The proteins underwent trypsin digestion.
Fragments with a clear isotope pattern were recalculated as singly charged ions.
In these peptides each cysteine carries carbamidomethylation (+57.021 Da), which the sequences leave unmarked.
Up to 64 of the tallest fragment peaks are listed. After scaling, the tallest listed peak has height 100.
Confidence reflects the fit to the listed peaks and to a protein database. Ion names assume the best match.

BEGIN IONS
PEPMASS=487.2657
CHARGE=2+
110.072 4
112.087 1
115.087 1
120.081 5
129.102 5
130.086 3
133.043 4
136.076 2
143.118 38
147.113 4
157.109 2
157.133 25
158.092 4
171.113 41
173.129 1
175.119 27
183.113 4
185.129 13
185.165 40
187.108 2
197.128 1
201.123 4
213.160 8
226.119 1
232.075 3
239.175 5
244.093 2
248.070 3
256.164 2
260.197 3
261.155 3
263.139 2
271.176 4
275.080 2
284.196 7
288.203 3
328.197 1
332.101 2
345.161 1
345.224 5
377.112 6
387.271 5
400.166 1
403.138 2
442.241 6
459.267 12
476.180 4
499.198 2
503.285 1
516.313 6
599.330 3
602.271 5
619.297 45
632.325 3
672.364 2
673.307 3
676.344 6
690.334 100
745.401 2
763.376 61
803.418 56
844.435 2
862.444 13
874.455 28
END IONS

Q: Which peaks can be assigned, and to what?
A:
- immonium R-NH3, 112.087
- immonium C(cam), 133.043
- a2, 143.118
- y1-H2O, 157.109
- int. AI-CO, 157.133
- y1-NH3, 158.092
- b2, 171.113
- y1, 175.119
- int. AI, 185.129
- int. AC, 232.075
- int. AIA, 256.164
- y2-NH3, 271.176
- int. CN, 275.080
- b3, 284.196
- y2, 288.203
- y3-NH3, 328.197
- int. CNG, 332.101
- int. IAC, 345.161
- y3, 345.224
- int. ACNG, 403.138
- y4-NH3, 442.241
- y4, 459.267
- y5-NH3, 602.271
- y5, 619.297
- y6-NH3, 673.307
- y6, 690.334
- y7, 803.418
- y8, 874.455

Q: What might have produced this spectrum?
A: VAIACNGLR (99%)

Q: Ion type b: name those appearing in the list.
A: b2 and b3.

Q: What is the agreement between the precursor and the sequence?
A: Since the calculated m/z is 487.2660, the error works out to -0.7 ppm.

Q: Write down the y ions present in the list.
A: y1, y2, y3, y4, y5, y6, y7 and y8.

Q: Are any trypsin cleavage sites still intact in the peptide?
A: There are none.